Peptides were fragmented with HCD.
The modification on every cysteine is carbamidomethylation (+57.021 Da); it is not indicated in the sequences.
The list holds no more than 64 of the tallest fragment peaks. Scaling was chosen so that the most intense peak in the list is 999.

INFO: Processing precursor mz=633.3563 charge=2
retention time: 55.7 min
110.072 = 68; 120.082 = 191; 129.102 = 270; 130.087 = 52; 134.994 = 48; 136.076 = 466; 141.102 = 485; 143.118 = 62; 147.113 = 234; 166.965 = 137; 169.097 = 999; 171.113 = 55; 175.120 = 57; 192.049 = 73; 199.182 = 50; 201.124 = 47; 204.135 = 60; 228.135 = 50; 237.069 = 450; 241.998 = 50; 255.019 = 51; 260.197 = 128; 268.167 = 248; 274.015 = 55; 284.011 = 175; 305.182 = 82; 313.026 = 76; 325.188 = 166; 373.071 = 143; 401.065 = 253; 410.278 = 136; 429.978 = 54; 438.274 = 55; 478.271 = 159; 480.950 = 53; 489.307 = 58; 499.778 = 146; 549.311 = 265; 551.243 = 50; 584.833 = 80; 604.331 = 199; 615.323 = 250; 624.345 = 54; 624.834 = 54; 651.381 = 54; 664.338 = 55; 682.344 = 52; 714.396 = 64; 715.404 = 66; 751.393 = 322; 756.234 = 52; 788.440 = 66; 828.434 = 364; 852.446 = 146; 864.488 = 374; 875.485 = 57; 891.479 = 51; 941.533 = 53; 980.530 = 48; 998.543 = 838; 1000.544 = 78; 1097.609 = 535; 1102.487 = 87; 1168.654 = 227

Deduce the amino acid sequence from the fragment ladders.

The precursor sits at m/z 633.3563 with charge 2+, so the neutral mass is 1264.698 Da.

y ladder, starting at 19.018 for water plus a proton, read from the C-terminus:
y1 147.113: +128.095 = K
y2 260.197: +113.084 = L/I
y4 478.271: +218.074 = a gap consistent with A + M(+15.99), or M + S
y5 615.323: +137.052 = H
y6 714.396: +99.073 = V
y7 828.434: +114.038 = N
y8 941.533: +113.099 = L/I
y9 998.543: +57.010 = G
y10 1097.609: +99.066 = V
y11 1168.654: +71.045 = A
End of the y ladder to MH+: 97.05 = P

b-ion series, N-terminus onward, starting at 1.007 (a proton):
b2 169.097: +168.090 = a gap consistent with A + P
b3 268.167: +99.070 = V
b4 325.188: +57.021 = G
b5 438.274: +113.086 = L/I
b7 651.381: +213.107 = a gap consistent with G + R, or N + V
b8 788.440: +137.059 = H
b9 875.485: +87.045 = S
Last b -> MH+ - H2O (whole peptide): 372.21 = residues left unassigned

The complement of y 260.197 lies 131.03 from b 875.485: M

With a calculated mass of 1264.696 Da, PAVGLNVHSMLK is the matched peptide. The masses do not tell L from I, so that choice is not read from the ladders.

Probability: 99%
Fragment matches:
ion	m/z
immonium H	110.072
y1-H2O	129.102
y1-NH3	130.087
a2	141.102
int. AV-CO	143.118
y1	147.113
b2	169.097
int. AV	171.113
int. LN	228.135
y2	260.197
b3	268.167
b4	325.188
a5	410.278
b5	438.274
y4	478.271
y9 2+	499.778
y10 2+	549.311
y11 2+	584.833
y5	615.323
parent-H2O 2+	624.345
parent-NH3 2+	624.834
b7	651.381
y6	714.396
b8	788.440
y7	828.434
b9	875.485
y8	941.533
y9-H2O	980.530
y9	998.543
y10	1097.609
y11	1168.654